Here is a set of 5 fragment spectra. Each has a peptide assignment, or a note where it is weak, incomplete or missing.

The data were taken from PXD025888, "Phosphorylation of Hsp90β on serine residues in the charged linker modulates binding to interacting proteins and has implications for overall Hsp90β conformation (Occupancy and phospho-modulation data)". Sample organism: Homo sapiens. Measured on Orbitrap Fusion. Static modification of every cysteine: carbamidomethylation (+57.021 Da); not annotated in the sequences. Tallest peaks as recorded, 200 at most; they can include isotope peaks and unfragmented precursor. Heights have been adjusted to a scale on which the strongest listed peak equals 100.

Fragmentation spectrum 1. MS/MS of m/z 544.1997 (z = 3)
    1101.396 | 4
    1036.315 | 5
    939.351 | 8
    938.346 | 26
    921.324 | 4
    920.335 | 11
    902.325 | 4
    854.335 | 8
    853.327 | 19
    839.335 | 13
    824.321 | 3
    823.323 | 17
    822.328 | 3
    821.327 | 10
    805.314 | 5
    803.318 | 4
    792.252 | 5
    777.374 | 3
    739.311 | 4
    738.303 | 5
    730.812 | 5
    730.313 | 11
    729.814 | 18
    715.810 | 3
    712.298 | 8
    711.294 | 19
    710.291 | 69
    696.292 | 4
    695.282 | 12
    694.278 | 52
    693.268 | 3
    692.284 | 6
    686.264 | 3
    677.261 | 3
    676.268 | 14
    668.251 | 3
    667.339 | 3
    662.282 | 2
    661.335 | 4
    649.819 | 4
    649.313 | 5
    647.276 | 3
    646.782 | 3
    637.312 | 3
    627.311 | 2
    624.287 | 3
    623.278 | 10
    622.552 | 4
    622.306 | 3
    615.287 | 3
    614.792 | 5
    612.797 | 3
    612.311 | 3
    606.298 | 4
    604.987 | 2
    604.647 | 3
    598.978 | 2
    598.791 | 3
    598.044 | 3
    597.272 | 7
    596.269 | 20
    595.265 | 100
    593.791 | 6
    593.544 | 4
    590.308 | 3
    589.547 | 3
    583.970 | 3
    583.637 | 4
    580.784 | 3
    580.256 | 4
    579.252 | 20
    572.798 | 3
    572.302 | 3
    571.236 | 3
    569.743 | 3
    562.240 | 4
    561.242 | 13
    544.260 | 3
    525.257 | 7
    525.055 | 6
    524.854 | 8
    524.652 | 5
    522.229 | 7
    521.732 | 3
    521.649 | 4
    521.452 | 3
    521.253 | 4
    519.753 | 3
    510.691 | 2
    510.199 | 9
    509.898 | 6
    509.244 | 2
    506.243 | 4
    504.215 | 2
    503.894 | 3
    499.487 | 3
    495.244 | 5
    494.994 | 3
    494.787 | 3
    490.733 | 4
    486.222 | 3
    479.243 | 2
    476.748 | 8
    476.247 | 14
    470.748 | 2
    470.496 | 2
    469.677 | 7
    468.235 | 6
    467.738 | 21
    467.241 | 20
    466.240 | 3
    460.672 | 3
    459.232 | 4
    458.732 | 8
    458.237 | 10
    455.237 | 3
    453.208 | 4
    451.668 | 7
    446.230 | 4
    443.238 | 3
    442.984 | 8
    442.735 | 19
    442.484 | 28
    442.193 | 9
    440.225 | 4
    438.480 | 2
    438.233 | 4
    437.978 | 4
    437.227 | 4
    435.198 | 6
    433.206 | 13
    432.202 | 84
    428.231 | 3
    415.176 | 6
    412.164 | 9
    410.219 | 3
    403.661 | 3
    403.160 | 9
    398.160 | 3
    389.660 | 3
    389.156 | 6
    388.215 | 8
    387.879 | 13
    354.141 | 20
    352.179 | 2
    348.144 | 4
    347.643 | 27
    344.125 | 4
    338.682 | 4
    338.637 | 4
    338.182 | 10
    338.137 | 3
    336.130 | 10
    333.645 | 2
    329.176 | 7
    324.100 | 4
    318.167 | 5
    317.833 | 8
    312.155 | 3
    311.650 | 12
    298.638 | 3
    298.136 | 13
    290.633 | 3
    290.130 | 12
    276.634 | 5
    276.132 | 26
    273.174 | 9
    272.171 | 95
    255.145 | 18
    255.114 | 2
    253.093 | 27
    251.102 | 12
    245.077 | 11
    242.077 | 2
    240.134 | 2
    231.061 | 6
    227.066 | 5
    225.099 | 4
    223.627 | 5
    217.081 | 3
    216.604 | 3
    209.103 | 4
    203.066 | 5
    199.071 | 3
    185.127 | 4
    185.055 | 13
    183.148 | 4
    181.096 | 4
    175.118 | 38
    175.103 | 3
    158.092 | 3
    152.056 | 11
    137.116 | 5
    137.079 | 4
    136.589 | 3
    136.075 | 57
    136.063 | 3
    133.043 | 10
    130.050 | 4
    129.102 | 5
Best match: DHTVS(+79.97)GDEDYCPR
Chance of being right: 95%
Other contenders: none
Formula: C62H92N19O29PS; Theoretical neutral mass: 1629.5767 Da; From protein: Tyrosine-protein kinase BAZ1B (BAZ1B, Q9UIG0); Residues whose order the peaks leave open: D1-H2, S5-D7
Marked peaks: y4 595.265, y2 272.171, y3 432.202, y5 710.291, Y immonium 136.075, b7-H3PO4 694.278, y1 175.118, b7-H3PO4++ 347.643, b2 253.093, b9-H3PO4 938.346, b3 354.141, y4 isotope 596.269, b6-H3PO4 579.252, y5 isotope 711.294, y2-NH3 255.145, b8-H3PO4 823.323, y3 isotope 433.206, y4++ 298.136, y6 839.335, b6-H3PO4++ 290.130, b7-H3PO4 isotope 695.282, int(DE) 245.077, int(HTV) 338.182, y6-H2O 821.327, C(cam) immonium 133.043, b3-H2O 336.130, b8-H3PO4++ 412.164, y2 isotope 273.174, y5 2nd isotope 712.298, b9-H3PO4 isotope 939.351, b5-H3PO4 522.229, y4 2nd isotope 597.272, b9-H3PO4++ 469.677, y5-H2O 692.284, y3-NH3 415.176, b4-H2O 435.198, b7 792.252, int(DE-H2O) 227.066, b9 1036.315, b6-H3PO4 isotope 580.256, b7-H3PO4 2nd isotope 696.292, int(YC) 324.100, b7-H3PO4++ isotope 348.144, a2 225.099, Y immonium isotope 137.079, b4 453.208, y3++ 216.604, y4++ isotope 298.638, int(DE-CO) 217.081, b8-H3PO4 isotope 824.321, y6-H2O isotope 822.328, b6-H3PO4++ isotope 290.633, y2++ 136.589, y5-NH3 693.268, y1-NH3 158.092

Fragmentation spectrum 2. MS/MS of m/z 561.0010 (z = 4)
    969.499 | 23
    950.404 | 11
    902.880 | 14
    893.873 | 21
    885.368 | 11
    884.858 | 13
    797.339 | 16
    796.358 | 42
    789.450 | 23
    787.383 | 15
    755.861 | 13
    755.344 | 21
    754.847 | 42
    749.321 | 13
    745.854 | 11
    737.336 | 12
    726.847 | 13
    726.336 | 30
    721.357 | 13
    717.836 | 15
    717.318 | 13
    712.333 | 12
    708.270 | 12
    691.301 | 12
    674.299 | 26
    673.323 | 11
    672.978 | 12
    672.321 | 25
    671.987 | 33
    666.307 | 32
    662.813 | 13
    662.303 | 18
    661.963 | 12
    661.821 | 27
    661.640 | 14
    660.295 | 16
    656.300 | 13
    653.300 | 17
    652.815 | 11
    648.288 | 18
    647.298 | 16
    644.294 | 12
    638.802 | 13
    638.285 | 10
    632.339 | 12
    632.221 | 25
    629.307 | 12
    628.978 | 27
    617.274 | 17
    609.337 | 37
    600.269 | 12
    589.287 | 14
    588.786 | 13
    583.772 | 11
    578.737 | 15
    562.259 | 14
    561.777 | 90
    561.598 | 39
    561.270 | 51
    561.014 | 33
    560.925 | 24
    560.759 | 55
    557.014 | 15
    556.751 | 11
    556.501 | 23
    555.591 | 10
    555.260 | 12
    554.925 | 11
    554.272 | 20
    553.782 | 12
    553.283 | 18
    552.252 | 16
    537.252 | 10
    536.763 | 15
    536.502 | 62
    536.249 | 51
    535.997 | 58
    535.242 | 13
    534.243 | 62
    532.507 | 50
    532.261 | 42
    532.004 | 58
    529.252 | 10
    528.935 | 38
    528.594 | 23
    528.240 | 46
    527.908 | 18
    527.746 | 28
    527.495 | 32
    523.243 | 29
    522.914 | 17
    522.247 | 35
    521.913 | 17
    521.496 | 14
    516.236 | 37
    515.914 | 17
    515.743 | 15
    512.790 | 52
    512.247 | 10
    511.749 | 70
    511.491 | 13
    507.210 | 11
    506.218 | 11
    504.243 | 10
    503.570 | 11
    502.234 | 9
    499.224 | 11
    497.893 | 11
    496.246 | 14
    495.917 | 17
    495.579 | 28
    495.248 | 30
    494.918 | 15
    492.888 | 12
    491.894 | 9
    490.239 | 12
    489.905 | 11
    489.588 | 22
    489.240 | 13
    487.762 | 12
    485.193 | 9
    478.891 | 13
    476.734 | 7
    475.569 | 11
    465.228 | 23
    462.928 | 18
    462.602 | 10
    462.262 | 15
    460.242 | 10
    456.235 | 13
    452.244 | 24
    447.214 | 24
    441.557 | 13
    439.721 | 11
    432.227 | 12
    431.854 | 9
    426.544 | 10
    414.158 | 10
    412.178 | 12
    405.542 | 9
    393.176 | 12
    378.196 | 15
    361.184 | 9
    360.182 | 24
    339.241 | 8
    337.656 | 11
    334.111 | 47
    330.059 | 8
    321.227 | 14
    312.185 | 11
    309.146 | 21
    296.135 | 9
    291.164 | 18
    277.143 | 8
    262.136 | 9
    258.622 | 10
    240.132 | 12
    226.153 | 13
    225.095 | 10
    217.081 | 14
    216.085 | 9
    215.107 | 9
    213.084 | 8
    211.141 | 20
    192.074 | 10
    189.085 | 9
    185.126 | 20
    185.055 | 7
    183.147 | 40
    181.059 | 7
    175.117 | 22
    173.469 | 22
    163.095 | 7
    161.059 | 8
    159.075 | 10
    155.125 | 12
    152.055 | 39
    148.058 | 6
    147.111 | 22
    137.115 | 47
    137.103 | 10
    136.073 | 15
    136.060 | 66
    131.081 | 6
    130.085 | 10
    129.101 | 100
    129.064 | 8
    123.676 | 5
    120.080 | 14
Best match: KPLTTSGFHHSEEGTS(+79.97)SSGSK
Chance of being right: 25%
Other contenders: KPLTTSGFHHSEEGTSS(+79.97)SGSK (25%); KPLTTSGFHHSEEGTSSS(+79.97)GSK (20%); KPLTTSGFHHSEEGTSSSGS(+79.97)K (10%)
Marked peaks (first sequence): y1-H2O 129.101, y6-H3PO4 534.243, precursor-H3PO4++++ 536.502, b15-H2O++ 796.358, b14++ 754.847, b13++ 726.336, b12++ 661.821, y6 632.221, y5-H2O 447.214, y4-H2O 360.182, b9 969.499, precursor-H2O++++ 556.501, y5 465.228, y1 147.111, b14++ isotope 755.344, y3 291.164, b12-NH3++ 653.300, y4 378.196, b13-NH3++ 717.836, b3-H2O 321.227, F immonium 120.080, y18-H3PO4++ 902.880, b11-NH3++ isotope 589.287, b12+++ 441.557, b2 226.153, y6-H3PO4 isotope 535.242, b13-H2O++ 717.318, b11-NH3++ 588.786, b13++ isotope 726.847, int(TSGF) 393.176, b12-H2O++ 652.815, int(PLT) 312.185, b14-H2O++ 745.854, precursor-NH3++++ 556.751, y10-H3PO4 950.404, b14+++ 503.570, y1-NH3 130.085, y4-H2O isotope 361.184, b3 339.241, b9-NH3++ 476.734

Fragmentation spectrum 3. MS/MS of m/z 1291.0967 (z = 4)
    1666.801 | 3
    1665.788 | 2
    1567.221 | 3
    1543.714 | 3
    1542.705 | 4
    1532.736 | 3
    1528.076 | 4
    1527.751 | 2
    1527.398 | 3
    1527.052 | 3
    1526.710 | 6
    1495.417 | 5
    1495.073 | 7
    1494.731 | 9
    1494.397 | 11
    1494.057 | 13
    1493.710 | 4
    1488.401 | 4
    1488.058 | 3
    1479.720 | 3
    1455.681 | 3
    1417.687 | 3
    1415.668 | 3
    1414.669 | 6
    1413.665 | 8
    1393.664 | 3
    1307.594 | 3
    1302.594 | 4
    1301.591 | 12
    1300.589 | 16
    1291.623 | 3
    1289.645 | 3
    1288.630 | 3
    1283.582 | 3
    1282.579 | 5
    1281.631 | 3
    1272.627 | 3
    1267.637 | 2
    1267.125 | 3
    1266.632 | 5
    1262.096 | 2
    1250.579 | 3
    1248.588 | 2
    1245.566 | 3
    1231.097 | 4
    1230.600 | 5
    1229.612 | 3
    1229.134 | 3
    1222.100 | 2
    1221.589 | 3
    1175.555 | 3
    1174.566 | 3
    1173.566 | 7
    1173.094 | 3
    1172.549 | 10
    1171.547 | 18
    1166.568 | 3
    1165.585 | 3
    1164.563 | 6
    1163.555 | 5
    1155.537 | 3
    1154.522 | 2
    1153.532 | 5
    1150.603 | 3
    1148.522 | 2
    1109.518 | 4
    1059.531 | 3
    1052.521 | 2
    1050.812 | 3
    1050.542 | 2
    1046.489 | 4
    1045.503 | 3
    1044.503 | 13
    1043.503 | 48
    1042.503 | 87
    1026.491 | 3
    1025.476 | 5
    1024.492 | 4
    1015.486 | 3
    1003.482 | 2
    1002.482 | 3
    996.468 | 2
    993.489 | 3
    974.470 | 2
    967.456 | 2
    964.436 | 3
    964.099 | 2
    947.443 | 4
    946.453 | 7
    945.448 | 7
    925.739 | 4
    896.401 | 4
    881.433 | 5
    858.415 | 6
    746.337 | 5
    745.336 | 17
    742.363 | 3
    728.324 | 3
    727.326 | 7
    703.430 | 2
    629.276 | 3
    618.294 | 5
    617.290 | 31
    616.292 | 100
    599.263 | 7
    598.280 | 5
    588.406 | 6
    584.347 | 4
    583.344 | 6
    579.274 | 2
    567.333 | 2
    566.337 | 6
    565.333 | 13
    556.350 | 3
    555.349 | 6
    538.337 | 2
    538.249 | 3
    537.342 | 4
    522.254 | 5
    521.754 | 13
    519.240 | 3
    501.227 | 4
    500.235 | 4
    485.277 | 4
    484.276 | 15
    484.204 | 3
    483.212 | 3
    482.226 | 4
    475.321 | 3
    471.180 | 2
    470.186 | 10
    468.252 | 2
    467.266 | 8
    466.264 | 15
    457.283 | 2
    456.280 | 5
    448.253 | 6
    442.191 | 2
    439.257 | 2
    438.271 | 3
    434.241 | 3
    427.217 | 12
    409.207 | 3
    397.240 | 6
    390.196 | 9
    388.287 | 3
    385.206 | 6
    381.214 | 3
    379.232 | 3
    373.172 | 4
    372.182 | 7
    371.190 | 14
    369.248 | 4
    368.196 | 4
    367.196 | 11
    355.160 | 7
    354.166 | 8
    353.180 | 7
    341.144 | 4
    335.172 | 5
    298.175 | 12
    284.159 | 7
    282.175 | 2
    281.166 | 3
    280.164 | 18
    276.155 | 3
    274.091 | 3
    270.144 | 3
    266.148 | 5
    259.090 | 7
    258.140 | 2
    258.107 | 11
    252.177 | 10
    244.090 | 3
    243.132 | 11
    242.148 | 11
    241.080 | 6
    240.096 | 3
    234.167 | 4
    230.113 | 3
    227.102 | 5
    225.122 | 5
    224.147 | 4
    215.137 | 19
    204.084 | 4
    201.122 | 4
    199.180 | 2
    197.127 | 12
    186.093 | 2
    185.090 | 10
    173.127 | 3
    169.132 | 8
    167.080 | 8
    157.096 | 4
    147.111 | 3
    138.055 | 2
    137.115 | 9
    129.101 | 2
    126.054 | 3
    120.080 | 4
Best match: no reliable match

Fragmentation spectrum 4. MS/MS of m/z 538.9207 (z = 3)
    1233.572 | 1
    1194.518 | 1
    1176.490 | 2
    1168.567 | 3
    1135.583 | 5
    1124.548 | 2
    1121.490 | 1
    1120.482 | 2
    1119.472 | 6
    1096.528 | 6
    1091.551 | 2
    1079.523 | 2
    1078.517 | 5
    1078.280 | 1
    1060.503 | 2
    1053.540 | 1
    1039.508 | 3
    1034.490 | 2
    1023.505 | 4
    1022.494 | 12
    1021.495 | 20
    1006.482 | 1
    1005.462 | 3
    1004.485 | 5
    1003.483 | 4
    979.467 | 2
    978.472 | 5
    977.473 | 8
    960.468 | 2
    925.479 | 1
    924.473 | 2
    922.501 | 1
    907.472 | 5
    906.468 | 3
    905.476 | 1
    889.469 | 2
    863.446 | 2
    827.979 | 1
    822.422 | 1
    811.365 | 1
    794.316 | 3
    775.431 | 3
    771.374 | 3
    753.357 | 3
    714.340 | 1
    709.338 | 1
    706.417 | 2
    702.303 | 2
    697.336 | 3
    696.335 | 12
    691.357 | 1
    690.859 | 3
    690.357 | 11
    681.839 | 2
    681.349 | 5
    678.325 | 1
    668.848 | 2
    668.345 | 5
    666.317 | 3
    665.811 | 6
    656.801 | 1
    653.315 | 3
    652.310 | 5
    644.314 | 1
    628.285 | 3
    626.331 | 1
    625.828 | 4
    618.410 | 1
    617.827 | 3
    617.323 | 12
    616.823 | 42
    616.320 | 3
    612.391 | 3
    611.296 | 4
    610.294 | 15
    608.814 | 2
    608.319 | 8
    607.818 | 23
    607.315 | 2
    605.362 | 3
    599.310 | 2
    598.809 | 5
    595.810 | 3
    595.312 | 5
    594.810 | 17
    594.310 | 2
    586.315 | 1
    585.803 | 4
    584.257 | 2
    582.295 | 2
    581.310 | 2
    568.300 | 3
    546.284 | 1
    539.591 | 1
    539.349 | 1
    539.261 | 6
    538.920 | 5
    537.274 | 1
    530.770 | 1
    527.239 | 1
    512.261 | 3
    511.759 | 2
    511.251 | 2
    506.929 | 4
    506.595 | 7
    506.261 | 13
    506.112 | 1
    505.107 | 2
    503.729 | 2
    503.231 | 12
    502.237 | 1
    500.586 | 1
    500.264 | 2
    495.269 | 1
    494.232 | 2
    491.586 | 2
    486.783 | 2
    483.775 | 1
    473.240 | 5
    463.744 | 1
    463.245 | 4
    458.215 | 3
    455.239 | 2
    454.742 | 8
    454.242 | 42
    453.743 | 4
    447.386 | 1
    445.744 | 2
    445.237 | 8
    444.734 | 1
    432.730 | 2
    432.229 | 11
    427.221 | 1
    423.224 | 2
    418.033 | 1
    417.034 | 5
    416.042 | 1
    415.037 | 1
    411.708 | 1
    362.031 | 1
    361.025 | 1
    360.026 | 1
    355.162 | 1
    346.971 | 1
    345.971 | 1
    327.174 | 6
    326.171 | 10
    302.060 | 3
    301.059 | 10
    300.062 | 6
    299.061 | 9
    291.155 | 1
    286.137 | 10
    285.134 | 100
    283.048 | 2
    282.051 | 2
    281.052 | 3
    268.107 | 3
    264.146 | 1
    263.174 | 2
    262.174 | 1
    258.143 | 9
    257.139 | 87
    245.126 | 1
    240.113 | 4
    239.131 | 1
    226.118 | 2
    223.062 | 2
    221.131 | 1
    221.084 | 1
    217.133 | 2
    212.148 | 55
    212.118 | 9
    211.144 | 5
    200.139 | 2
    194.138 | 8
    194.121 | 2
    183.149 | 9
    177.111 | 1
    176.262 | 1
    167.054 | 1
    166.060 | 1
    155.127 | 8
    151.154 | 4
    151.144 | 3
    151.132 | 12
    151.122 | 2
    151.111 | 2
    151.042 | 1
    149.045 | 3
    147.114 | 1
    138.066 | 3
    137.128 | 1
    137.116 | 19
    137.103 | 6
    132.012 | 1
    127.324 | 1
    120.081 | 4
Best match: HFPLDLR(+10.01)TS(+79.97)MDGK(+8.01)
Chance of being right: 70%
Other contenders: HFPLDLR(+10.01)T(+79.97)SMDGK(+8.01) (25%)
From protein: AMP deaminase 2 (AMPD2, Q01433)
Marked peaks (first sequence): b2 285.134, a2 257.139, y2 212.148, y8-H3PO4++ 454.242, y11-H3PO4++ 616.823, y1-H2O 137.116, b5 610.294, precursor-H3PO4+++ 506.261, y8++ 503.231, y11-H3PO4++ isotope 617.323, y12-H3PO4++ 690.357, b2 isotope 286.137, int(PLD) 326.171, a2 isotope 258.143, int(PL-CO) 183.149, y8-H3PO4++ isotope 454.742, y1 155.127, y2-H2O 194.138, precursor-H3PO4+++ isotope 506.595, y11++ 665.811, precursor+++ isotope 539.261, y8-H3PO4 907.472, y10-H3PO4 1135.583, int(PL) 211.144, precursor+++ 538.920, int(FPLD) 473.240, precursor-H3PO4+++ 2nd isotope 506.929, F immonium 120.081, b5 isotope 611.296, y11++ isotope 666.317, y10-H3PO4++ 568.300, int(PLDLR(+10.01)) 605.362, y4 458.215, y12-H3PO4++ isotope 690.859, y8 1005.462, y11-H3PO4++ 2nd isotope 617.827, y6-H3PO4 628.285, a5 582.295, int(FP-CO) 217.133, y8++ isotope 503.729, y9-H3PO4++ 511.759, y8-H3PO4++ 2nd isotope 455.239, b11++ 702.303, int(PLDLR(+10.01)T) 706.417, precursor+++ 2nd isotope 539.591, y8 isotope 1006.482, y10 1233.572, y11-H2O++ 656.801, b4 495.269, y5-H3PO4 527.239, y12-H3PO4++ 2nd isotope 691.357, int(FP) 245.126, b4-H2O++ 239.131

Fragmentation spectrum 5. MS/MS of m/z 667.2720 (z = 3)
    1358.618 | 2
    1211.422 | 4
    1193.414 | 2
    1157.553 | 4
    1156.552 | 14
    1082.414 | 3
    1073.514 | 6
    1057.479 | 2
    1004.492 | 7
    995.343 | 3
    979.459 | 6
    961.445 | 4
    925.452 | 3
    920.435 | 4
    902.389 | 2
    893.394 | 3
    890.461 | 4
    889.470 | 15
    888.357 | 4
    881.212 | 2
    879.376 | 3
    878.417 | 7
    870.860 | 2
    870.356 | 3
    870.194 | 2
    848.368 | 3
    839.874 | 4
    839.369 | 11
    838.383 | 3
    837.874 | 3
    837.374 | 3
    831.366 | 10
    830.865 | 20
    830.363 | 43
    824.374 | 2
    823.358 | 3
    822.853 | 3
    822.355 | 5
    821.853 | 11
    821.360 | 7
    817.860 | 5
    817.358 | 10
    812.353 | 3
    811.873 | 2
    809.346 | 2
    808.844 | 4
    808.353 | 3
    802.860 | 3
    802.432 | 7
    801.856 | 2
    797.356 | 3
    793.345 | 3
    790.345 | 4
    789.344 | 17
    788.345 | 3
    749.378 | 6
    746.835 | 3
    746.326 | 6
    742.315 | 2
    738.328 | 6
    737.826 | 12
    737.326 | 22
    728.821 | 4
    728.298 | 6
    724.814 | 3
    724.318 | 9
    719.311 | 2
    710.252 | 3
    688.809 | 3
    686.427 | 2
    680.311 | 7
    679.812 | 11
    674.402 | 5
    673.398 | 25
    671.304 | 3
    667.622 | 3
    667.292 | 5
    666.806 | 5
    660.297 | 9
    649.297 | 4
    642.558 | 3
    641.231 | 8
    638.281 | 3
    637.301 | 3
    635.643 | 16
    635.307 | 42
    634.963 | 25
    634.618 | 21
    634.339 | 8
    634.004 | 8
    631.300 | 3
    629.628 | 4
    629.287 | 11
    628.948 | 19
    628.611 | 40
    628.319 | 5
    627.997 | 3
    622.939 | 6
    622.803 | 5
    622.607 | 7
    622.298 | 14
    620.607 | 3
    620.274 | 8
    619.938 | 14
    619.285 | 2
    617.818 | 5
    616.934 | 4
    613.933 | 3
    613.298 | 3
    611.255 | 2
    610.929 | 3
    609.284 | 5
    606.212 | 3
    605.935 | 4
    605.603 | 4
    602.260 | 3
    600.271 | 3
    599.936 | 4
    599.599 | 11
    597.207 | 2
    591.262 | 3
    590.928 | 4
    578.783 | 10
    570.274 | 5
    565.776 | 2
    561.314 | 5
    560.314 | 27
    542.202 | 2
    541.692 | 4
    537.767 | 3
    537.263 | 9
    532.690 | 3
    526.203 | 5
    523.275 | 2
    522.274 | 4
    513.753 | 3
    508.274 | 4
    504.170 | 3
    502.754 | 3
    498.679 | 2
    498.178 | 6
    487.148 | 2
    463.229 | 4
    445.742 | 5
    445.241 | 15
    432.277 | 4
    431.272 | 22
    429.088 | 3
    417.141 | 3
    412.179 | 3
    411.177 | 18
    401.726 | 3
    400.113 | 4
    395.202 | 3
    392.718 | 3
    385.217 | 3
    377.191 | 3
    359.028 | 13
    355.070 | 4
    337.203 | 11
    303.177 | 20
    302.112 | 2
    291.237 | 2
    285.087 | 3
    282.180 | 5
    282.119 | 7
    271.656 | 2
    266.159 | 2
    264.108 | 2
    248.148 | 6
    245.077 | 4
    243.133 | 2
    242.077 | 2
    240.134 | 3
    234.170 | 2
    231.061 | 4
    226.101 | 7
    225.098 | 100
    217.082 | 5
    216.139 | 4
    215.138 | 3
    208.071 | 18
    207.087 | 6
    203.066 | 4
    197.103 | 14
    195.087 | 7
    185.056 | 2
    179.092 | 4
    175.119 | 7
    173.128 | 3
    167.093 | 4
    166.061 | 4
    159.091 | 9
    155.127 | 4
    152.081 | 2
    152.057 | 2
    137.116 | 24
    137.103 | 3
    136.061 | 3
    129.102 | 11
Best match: SHWDDSTS(+79.97)DSELEKGAR
Chance of being right: 95%
Other contenders: none
Formula: C78H119N24O36P; Theoretical neutral mass: 1998.7956 Da; From protein: Microtubule-associated protein 1A (MAP1A, P78559); Residues whose order the peaks leave open: S1-H2, S6-S8, G15-A16
Marked peaks: b2 225.098, precursor-H3PO4+++ 2nd isotope 635.307, y5 560.314, precursor-H3PO4+++ isotope 634.963, y6 673.398, y4 431.272, precursor-H3PO4+++ 634.618, y3 303.177, b3 411.177, precursor-H3PO4+++ 3rd isotope 635.643, y8 889.470, y8++ 445.241, a2 197.103, y6++ 337.203, y15-H3PO4++ 839.369, y10-H3PO4++ 537.263, W immonium 159.091, b5 641.231, y1 175.119, y9 1004.492, b2 isotope 226.101, y10-H3PO4 1073.514, y14-H3PO4++ 746.326, b2-H2O 207.087, y8++ isotope 445.742, y6 isotope 674.402, b4 526.203, y5 isotope 561.314, y4 isotope 432.277, y15-H3PO4++ isotope 839.874, y15++ 888.357, y4++ 216.139, y8 isotope 890.461, b6-H2O 710.252, y9++ 502.754, y10-H3PO4++ isotope 537.767, y12-H3PO4++ 631.300, int(WDDS) 504.170, y14-H3PO4++ isotope 746.835, y7-H2O++ 392.718, y7++ 401.726, b3 isotope 412.179, int(WDD) 417.141, y5-H2O++ 271.656